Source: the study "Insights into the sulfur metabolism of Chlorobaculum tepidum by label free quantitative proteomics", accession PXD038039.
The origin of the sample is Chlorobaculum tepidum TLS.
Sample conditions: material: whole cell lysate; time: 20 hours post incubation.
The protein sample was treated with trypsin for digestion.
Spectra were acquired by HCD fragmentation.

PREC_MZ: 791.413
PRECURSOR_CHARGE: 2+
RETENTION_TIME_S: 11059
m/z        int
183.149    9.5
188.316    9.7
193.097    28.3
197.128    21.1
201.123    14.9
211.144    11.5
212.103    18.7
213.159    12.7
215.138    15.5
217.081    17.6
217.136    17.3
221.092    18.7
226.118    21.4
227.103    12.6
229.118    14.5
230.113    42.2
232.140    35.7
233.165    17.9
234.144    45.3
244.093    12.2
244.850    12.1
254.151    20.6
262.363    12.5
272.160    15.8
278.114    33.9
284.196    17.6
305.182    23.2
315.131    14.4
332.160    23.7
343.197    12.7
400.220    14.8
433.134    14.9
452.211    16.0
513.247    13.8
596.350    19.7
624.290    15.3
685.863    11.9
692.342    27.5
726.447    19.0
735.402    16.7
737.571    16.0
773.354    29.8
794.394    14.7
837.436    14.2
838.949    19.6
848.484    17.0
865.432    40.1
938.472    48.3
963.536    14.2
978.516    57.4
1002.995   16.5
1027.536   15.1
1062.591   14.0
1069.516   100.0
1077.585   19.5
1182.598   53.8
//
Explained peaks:
- 232.140: y2
- 254.151: b3-H2O
- 272.160: b3
- 343.197: internal-ITQ
- 400.220: b4
- 692.342: y6
- 938.472: y8
- 1069.516: y9
- 1182.598: y10
Interpretation: GITQIMFVMITDGR (prob. 0.90)
Monoisotopic mass: 1580.8055 Da
Explained intensity: 26%
Backbone bonds with an ion: 6 of 13
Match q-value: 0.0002
Protein match: Magnesium-chelatase 67 kDa subunit (bchD, Q93SW0)
Residues: 525-538
Organism: Chlorobaculum tepidum
Neutral mass: 1580.811 Da
Order not fixed by the main ion series: G1-T3, F7-V8, M9-D12, G13-R14